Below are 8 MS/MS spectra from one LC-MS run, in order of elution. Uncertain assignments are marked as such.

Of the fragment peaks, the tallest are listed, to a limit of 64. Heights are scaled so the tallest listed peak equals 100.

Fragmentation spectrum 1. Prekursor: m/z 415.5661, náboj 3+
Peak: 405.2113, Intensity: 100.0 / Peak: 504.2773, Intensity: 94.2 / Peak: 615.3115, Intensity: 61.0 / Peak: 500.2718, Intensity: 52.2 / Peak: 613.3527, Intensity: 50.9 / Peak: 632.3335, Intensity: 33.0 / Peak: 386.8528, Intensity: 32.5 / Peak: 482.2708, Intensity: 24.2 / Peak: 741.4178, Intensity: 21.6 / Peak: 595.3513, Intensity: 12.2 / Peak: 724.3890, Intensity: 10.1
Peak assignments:
405.2113 → y3
500.2718 → b4
504.2773 → y4
595.3513 → b5-H2O
613.3527 → b5
615.3115 → y5-NH3
632.3335 → y5
724.3890 → b6-NH3
741.4178 → b6
Likeliest peptide: KEIELQVTER
ID confidence: 0.90
Share of listed intensity explained: 88%; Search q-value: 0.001

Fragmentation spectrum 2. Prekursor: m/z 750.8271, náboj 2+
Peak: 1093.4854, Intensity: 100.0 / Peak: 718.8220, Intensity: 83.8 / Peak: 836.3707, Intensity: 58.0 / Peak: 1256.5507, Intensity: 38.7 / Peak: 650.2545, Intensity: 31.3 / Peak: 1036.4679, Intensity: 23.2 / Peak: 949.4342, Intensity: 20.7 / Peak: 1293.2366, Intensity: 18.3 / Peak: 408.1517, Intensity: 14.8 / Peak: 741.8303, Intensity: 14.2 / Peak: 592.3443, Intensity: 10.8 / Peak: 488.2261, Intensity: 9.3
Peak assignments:
408.1517 → b3
650.2545 → y5
718.8220 → prec-CH4SO²⁺
741.8303 → prec-H2O²⁺
949.4342 → y8
1036.4679 → y9
1093.4854 → y10
1256.5507 → y11
Likeliest peptide: M(+15.99)PYGSLSVGC(+57.02)EER
ID confidence: 0.99
Share of listed intensity explained: 77%; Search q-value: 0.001

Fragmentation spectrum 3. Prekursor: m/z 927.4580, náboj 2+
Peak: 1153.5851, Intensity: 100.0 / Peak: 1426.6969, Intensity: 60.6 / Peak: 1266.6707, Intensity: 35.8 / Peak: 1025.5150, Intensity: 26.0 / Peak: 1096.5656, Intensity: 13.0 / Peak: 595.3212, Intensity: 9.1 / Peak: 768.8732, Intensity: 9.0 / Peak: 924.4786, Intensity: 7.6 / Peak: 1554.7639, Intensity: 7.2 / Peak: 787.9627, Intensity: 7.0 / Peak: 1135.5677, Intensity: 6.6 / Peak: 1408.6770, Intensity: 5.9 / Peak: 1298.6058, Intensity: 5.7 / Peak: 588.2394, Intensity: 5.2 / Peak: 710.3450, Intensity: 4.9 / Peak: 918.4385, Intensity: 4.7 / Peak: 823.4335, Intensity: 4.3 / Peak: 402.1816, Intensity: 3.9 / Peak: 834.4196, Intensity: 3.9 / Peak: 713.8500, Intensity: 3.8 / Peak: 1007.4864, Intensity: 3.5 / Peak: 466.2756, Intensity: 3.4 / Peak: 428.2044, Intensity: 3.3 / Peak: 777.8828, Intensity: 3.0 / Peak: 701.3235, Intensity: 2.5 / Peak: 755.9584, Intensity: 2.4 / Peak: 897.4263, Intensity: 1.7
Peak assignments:
402.1816 → internal LQC(+57.02)
466.2756 → y3
588.2394 → b5
595.3212 → y4
701.3235 → b6
710.3450 → y5
713.8500 → y12²⁺
768.8732 → y13-H2O²⁺
777.8828 → y13²⁺
823.4335 → y6
834.4196 → y14²⁺
918.4385 → prec-H2O²⁺
924.4786 → y7
1025.5150 → y8
1096.5656 → y9
1135.5677 → y10-H2O
1153.5851 → y10
1266.6707 → y11
1408.6770 → y12-H2O
1426.6969 → y12
1554.7639 → y13
Likeliest peptide: GELQC(+57.02)IGATTLDEYRK
ID confidence: 0.50
Alternative assignments: GELQC(+57.02)IGATTIDEYRK (prob. 0.50)
These differ only by I and L, which have the same mass.

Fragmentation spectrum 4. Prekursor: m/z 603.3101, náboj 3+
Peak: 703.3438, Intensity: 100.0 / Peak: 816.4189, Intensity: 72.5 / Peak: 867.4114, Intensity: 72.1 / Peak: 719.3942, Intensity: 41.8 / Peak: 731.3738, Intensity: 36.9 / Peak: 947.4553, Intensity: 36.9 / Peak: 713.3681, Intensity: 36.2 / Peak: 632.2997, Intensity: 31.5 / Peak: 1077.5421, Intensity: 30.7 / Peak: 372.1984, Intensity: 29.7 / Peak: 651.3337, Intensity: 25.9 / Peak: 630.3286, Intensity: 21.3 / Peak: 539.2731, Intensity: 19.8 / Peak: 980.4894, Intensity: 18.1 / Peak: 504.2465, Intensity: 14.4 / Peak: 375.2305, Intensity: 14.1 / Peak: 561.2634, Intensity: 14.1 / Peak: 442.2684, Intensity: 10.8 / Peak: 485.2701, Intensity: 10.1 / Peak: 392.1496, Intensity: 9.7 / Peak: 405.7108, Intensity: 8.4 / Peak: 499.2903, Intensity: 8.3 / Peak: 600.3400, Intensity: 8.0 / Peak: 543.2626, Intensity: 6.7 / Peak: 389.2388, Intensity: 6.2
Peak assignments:
375.2305 → y3
405.7108 → b8-H2O²⁺
442.2684 → internal LKEA
499.2903 → b5
539.2731 → y9²⁺
630.3286 → b6
651.3337 → y5
713.3681 → b7-H2O
731.3738 → b7
867.4114 → y7
980.4894 → y8
1077.5421 → y9
Likeliest peptide: GLKEAMTPLSEFEDKL
ID confidence: 0.90
Share of listed intensity explained: 44%; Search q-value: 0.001

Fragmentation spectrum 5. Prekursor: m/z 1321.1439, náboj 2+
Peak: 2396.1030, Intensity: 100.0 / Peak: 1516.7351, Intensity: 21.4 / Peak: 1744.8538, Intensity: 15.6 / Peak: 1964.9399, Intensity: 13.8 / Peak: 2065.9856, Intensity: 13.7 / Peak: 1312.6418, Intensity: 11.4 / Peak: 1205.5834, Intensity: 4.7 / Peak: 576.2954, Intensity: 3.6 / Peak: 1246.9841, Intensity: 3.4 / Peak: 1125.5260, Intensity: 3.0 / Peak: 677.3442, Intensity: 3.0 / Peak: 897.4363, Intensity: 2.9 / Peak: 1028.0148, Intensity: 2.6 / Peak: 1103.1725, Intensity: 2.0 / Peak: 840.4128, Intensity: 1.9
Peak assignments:
576.2954 → y6
677.3442 → y7
840.4128 → y8
897.4363 → y9
1125.5260 → y11
1205.5834 → b11
1312.6418 → prec-NH3²⁺
1516.7351 → b14
1744.8538 → b16
1964.9399 → b18
2065.9856 → b19
2396.1030 → b23
Likeliest peptide: (-17.03)-QIFSEFSGGIRPVDEVGYTGTGDVK
ID confidence: 0.90
Share of listed intensity explained: 96%; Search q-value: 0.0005

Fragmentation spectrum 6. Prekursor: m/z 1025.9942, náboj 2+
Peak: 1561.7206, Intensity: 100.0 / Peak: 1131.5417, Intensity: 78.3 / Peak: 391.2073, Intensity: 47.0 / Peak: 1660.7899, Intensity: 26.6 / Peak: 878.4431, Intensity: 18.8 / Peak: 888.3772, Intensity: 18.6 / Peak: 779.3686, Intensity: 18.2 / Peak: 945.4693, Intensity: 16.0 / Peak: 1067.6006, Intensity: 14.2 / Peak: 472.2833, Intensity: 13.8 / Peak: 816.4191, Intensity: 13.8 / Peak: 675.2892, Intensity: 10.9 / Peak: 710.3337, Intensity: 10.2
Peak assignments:
816.4191 → y7
945.4693 → y8
1131.5417 → y9
1561.7206 → y13
1660.7899 → y14
Likeliest peptide: LNYVDDSIWEADC(+57.02)LIPK
ID confidence: 0.90
Share of listed intensity explained: 61%; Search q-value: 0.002

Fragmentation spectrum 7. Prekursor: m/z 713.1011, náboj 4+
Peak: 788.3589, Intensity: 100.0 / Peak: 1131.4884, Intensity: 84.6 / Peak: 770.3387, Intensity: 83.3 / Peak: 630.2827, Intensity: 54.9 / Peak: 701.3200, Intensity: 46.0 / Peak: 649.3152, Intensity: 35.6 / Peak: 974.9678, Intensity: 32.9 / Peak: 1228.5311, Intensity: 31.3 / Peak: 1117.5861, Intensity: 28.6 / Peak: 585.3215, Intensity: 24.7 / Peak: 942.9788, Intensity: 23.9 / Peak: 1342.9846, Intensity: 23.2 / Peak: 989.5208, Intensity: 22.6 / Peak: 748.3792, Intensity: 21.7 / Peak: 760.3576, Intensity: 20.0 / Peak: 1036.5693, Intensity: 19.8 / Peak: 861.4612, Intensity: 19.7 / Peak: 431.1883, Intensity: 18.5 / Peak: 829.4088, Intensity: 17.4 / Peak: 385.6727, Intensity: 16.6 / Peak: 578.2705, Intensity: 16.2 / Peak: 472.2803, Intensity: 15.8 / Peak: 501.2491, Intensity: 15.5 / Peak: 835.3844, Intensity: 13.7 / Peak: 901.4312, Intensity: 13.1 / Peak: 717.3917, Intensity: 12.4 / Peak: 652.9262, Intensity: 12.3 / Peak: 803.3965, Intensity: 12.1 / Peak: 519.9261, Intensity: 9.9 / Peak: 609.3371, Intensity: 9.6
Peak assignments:
385.6727 → b7-H2O²⁺
501.2491 → b4
578.2705 → y4
630.2827 → b5
649.3152 → y5
701.3200 → b6
748.3792 → y6
760.3576 → a7
770.3387 → b7-H2O
788.3589 → b7
803.3965 → y13²⁺
861.4612 → y7
901.4312 → b8
942.9788 → y16-CH4SO²⁺
974.9678 → y16²⁺
989.5208 → y8
1117.5861 → y9
1131.4884 → b10
Likeliest peptide: RQSEEASIDDLM(+15.99)ELVQQIVAFHM(+15.99)K
ID confidence: 0.99
Share of listed intensity explained: 76%; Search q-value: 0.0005

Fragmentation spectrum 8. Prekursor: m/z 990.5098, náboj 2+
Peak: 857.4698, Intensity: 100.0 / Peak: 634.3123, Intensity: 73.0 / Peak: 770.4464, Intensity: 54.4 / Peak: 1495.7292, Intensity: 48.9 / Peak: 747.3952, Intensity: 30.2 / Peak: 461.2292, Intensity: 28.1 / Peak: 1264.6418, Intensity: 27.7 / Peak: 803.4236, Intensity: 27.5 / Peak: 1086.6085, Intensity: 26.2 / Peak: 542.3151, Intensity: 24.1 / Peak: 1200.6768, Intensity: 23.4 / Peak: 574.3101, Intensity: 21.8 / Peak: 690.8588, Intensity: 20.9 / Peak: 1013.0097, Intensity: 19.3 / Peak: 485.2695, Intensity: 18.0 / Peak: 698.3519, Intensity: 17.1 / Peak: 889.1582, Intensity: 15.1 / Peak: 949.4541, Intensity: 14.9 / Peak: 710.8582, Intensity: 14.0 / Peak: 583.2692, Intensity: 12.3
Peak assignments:
461.2292 → y4
485.2695 → b4
574.3101 → y5
710.8582 → y13-H2O²⁺
857.4698 → y8
1264.6418 → y11
1495.7292 → y14
Likeliest peptide: (-17.03)-QFLLGSSFM(+15.99)ISPVLEQGK
ID confidence: 0.90
Share of listed intensity explained: 42%; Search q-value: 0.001

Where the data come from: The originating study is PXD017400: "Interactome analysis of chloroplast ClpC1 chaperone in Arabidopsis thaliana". Sample origin: Arabidopsis thaliana. Strep-Tactin XT affinity purification, SDS-PAGE, 6 gel slices per lane, in-gel trypsin digestion, nanoLC C18 100 min gradient, Q Exactive data-dependent MS/MS. Recorded for this sample: material: rosette leaf, StrepTactin affinity eluate. Digestion enzyme: trypsin. Instrument: Q Exactive.